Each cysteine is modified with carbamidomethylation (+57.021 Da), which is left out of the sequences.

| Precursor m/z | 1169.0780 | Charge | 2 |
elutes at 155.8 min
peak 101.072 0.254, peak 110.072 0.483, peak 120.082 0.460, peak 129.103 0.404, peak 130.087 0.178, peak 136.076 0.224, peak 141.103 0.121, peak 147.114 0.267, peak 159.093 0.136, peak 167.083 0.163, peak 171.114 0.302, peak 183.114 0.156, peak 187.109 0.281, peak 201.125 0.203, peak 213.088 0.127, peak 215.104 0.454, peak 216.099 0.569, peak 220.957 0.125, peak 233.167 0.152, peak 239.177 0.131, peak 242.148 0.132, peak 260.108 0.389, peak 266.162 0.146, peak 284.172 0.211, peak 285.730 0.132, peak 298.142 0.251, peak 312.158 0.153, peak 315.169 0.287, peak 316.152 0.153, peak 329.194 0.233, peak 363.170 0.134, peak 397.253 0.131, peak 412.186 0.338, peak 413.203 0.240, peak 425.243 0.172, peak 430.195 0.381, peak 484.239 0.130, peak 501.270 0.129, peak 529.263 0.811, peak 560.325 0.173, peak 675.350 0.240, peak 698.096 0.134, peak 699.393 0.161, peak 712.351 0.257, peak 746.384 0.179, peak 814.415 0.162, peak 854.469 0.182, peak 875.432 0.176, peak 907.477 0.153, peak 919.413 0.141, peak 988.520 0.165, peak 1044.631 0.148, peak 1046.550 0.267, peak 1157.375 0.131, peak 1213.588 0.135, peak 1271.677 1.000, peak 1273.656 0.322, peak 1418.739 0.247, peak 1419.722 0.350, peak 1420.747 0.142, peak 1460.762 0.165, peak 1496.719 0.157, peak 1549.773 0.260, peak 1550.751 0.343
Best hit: DVTNVMQMFPSVEIADYIHK [secure]
PTMs: none
Chemical formula: C104H161N25O32S2
Calculated monoisotopic mass: 2336.1181 Da
Precursor error: +10.0 ppm
Intensity explained: 63%
Bonds covered: 14 of 19
Source protein: ATP-dependent RNA helicase MSS116, mitochondrial (MSS116, Q5APM7)
Fragment assignments: y1 at 147.114 | y2 at 284.172 | y3 at 397.253 | y4 at 560.325 | y5 at 675.350 | y6 at 746.384 | y8 at 988.520 | y11 at 1271.677 | y12 at 1418.739 | y13 at 1549.773 | b2 at 215.104 | b3 at 316.152 | b4 at 430.195 | b5 at 529.263 | b8 at 919.413 | y1-18 at 129.103 | y1-17 at 130.087 | y2-18 at 266.162 | b3-18 at 298.142 | b4-18 at 412.186 | a2 at 187.109 | a5 at 501.270 | int. VT-18 at 183.114 | int. VT at 201.125 | int. TN at 216.099 | int. MQ at 260.108 | int. VTN at 315.169 | int. PSVE at 413.203 | imm(Q) at 101.072 | imm(H) at 110.072 | imm(F) at 120.082 | imm(Y) at 136.076

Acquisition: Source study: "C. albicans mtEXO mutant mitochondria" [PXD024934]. Sample from Candida albicans. The study examines how loss of the main mitochondrial RNA-degrading complex (mtEXO) changes the mitochondrial proteome of Candida albicans. Proteins from mitochondria isolated from mutant and control strains were compared by LC-MS/MS. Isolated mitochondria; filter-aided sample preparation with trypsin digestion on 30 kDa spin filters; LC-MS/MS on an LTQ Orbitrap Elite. Sample details: material: isolated mitochondria; extract: FASP trypsin digest. Proteins were proteolysed with trypsin. Fragmentation was carried out by HCD, with LTQ Orbitrap Elite as the instrument.